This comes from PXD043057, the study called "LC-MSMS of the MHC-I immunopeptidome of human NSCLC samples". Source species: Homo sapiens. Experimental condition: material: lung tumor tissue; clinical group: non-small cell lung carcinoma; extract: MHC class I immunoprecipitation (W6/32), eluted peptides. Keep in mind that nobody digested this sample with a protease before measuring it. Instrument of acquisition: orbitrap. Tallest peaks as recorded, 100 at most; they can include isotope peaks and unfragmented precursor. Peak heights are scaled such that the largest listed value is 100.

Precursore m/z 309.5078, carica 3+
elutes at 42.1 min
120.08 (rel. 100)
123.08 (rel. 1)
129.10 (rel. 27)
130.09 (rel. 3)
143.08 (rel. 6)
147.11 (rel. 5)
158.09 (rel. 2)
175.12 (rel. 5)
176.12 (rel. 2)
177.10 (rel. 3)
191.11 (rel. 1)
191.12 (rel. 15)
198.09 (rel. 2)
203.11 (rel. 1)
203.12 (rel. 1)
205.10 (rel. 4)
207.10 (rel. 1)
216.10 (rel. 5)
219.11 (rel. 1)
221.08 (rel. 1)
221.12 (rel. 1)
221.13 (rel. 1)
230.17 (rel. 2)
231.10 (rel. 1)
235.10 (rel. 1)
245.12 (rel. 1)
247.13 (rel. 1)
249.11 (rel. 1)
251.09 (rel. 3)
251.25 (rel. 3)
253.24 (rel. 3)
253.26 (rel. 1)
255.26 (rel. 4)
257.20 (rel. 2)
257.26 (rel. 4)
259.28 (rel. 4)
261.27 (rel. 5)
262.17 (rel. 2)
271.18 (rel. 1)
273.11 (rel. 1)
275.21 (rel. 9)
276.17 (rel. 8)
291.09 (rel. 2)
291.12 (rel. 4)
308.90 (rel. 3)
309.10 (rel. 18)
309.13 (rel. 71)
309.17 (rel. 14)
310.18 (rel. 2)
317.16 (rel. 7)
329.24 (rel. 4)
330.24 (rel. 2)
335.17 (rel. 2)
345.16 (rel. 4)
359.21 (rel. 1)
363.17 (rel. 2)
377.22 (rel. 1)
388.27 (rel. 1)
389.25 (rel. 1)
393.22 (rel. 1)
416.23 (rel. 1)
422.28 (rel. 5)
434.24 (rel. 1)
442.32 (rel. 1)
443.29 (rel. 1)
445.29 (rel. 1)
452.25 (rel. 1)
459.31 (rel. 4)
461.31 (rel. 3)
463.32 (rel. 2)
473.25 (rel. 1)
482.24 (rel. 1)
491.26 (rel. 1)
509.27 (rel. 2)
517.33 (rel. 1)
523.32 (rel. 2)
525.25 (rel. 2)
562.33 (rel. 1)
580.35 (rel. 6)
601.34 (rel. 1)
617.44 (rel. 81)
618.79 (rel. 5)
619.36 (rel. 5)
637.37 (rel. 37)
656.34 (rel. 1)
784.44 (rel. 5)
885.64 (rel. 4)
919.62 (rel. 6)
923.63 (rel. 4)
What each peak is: y1 = 147.11, y2 = 275.21, y3 = 422.28, y4 = 523.32, y4(2+) = 262.17, y5 = 580.35, y6 = 637.37, y7 = 784.44, b2 = 143.08, y1-H2O = 129.10, y1-NH3 = 130.09, y2-H2O = 257.20, y5-H2O = 562.33, y6-H2O = 619.36, internal FG-CO = 177.10, internal AF-CO = 191.12, internal GGT-H2O = 198.09, internal FG = 205.10, internal GGT = 216.10, internal AF = 219.11, internal FK = 276.17, internal TFK-H2O = 359.21, internal FGGT = 363.17, internal TFK = 377.22, internal GTFK = 434.24, imm F = 120.08
Ranked matches:
1) AAFGGTFKK, firm
PTMs: none; Chemical formula: C44H67N11O11; Calculated monoisotopic mass: 925.5022 Da; Error: -0.6 ppm; Bonds covered: 7 of 8; Protein match: Phospholipid transfer protein (PLTP, P55058); Location: 155-163; Taxon: Homo sapiens; Precursor neutral mass: 925.502 Da